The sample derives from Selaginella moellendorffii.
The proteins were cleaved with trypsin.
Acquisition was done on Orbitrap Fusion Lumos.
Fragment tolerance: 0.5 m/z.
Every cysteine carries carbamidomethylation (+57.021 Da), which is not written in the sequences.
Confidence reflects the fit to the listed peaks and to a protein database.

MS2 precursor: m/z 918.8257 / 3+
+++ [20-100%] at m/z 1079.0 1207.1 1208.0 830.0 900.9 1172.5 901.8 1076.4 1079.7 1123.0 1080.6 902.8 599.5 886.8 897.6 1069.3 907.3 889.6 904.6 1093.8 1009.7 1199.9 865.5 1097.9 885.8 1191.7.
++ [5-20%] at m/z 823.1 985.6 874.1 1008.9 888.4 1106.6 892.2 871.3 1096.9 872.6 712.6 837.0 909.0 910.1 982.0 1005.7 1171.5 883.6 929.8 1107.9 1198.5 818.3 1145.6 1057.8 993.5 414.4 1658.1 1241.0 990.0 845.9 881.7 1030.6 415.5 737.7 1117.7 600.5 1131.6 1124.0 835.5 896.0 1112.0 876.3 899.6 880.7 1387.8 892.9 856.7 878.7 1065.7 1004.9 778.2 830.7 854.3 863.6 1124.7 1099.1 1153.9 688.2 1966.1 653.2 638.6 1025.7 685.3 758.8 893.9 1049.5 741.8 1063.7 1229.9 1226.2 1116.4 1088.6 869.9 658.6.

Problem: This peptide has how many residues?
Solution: Peptide length = 27 residues.

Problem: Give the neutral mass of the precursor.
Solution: The neutral mass is 2753.455 Da, from (m/z − 1.00728) × 3.

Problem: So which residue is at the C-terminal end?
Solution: Arginine, i.e. R.

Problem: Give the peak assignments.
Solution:
| m/z | ion |
|---|---|
| 414.4 | y4 |
| 599.5 | y6 |
| 600.5 | y6 iso1 |
| 638.6 | b7 |
| 712.6 | y7 |
| 737.7 | b8 |
| 865.5 | b9 |
| 897.6 | y9 |
| 929.8 | b18++ |
| 1009.7 | y19++ |
| 1079.0 | b21++ |
| 1079.7 | y11-H2O |
| 1093.8 | b11 |
| 1097.9 | y11 |
| 1099.1 | y11 iso1 |
| 1171.5 | b23++ |
| 1199.9 | y23++ |
| 1241.0 | b12 |
| 1387.8 | b13 |
| 1658.1 | b16 |

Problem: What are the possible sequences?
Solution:
1. AGIDPALVQEVFFGNVLSANLGQAPAR (confidence 99%)

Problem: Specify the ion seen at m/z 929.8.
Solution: That peak, m/z 929.8, is b18++: the first 18 residues (AGIDPALVQEVFFGNVLS), charge 2+.

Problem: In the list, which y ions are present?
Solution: y4, y6, y7, y9, y11, y19 and y23.

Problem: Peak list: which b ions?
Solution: b7, b8, b9, b11, b12, b13, b16, b18, b21 and b23.